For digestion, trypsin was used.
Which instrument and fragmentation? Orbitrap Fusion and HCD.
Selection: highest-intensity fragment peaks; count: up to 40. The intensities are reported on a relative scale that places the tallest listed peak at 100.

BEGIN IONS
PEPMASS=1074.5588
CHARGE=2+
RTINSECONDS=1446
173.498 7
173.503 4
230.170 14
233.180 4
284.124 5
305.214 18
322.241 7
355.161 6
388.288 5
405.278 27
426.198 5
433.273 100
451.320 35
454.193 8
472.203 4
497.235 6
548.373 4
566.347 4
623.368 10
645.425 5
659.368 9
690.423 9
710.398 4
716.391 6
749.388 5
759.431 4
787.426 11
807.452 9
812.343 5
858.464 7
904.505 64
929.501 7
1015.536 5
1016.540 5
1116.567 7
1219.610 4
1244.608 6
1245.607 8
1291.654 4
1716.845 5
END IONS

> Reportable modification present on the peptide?
Yes, this peptide carries a TMTpro tag on the N-terminus and a TMTpro tag on K16.

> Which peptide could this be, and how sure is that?
1) (tmtpro)-QPEGAAAGEEPPSGDK(tmtpro) | high

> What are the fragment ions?
451.320,y1
566.347,y2
623.368,y3
710.398,y4
807.452,y5
904.505,y6
1219.610,y9
433.273,b1
659.368,b3
716.391,b4
787.426,b5
858.464,b6
929.501,b7
1244.608,b10
1015.536,y7-H2O
405.278,a1
759.431,a5
284.124,int. PEG
355.161,int. PEGA
426.198,int. PEGAA
454.193,int. PPSGD
497.235,int. PEGAAA
305.214,cleaved tag
1016.540,y7-H2O+i
1245.607,b10+i

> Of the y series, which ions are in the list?
y1, y2, y3, y4, y5, y6 and y9.

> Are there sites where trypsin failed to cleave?
No.